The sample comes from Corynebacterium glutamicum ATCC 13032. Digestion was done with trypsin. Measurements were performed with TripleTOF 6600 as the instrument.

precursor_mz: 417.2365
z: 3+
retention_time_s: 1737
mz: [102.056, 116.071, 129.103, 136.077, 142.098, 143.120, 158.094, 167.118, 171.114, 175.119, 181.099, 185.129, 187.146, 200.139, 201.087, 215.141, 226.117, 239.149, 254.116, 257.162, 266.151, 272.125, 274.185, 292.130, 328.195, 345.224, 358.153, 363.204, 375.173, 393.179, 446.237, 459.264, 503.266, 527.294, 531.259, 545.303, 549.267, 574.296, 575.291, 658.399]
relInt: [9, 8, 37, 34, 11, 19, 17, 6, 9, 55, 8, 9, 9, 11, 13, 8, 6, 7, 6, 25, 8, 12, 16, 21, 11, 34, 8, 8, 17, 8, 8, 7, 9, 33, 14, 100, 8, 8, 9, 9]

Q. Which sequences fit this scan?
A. AKYQTIEAAVR - almost certain, 98%

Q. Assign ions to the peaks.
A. 175.119 (y1) | 274.185 (y2) | 345.224 (y3) | 545.303 (y5) | 658.399 (y6) | 200.139 (b2) | 363.204 (b3) | 158.094 (y1-NH3) | 257.162 (y2-NH3) | 328.195 (y3-NH3) | 527.294 (y5-H2O) | 574.296 (b5-H2O) | 575.291 (b5-NH3) | 143.120 (int(AV-CO)) | 171.114 (int(AV)) | 187.146 (int(TI-CO)) | 201.087 (int(EA)) | 215.141 (int(TI)) | 254.116 (int(EAA-H2O)) | 272.125 (int(EAA)) | 292.130 (int(YQ)) | 393.179 (int(YQT)) | 102.056 (Imm-E) | 136.077 (Imm-Y)

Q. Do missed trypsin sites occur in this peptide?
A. Missed cleavages: 1; C-terminal to K2.

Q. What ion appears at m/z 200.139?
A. The ion observed at m/z 200.139 is b2. It represents the first 2 residues (AK), charge 1+.

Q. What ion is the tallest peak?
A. Peak m/z 545.303 -> y5: the last 5 residues (EAAVR), charge 1+.